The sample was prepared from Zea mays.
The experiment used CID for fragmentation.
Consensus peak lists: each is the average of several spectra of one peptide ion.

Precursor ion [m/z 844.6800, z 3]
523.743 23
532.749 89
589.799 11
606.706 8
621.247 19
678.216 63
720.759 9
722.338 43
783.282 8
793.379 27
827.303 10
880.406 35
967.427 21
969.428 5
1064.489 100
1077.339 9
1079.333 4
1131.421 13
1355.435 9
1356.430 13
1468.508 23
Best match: ASHFC[+57.0215]DEDDYDLPSSAYDATPR - 0.90
PTMs: carbamidomethylation on C5
Order taken from the database: A1-D9, Y10-D11, Y17-R22
Ions assigned: y6 722.34, y7 793.38, y8 880.41, y9 967.43, y10 1064.49, y10^2 532.75, b9 1077.34, b11 1355.44, b11^2 678.22, b12 1468.51, b13^2 783.28, y10-H2O^2 523.74, int(PSSAYD) 621.25, b11 iso1 1356.43